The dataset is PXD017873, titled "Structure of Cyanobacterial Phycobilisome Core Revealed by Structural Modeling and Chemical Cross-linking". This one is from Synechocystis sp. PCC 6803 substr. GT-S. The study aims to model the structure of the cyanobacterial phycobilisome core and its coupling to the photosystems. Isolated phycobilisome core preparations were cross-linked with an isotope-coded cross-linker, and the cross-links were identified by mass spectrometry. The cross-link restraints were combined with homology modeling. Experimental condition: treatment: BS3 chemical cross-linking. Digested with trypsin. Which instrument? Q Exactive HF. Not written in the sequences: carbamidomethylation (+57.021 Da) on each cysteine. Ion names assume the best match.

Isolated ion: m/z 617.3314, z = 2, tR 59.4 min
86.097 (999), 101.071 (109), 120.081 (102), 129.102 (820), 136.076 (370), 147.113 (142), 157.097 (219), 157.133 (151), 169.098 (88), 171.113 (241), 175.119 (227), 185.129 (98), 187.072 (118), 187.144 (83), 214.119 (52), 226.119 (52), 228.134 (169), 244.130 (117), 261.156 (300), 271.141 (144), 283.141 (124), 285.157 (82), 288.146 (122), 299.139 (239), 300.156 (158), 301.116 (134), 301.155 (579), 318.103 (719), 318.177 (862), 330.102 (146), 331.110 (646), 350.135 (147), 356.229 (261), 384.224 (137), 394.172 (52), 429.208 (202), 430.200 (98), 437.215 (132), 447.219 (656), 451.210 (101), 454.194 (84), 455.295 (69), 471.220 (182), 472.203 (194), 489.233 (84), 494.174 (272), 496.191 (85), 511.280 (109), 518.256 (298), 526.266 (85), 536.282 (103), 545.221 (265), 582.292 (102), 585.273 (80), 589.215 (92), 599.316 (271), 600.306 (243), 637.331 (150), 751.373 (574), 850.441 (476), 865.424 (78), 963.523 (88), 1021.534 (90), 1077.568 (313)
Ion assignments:
imm L/I 86.097
imm F 120.081
a2+ 129.102
b2+ 157.097
y1+ 175.119
b3+ 214.119
internal GGL 228.134
b4+ 271.141
a5+ 356.229
b5+ 384.224
y3+ 437.215
y4+ 536.282
y5+ 637.331
y6+ 751.373
y7+ 850.441
y8+ 963.523
y10+ 1077.568
Best hit: GVGGLVNTVFDR [secure, 99%]
Chemical formula: C54H88N16O17 | Calculated monoisotopic mass: 1232.6513 Da | Error: -2.5 ppm | Share of listed intensity explained: 34% | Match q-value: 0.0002 | Neutral mass: 1232.648 Da | Residues the ladder does not order: G1-V2, F10-D11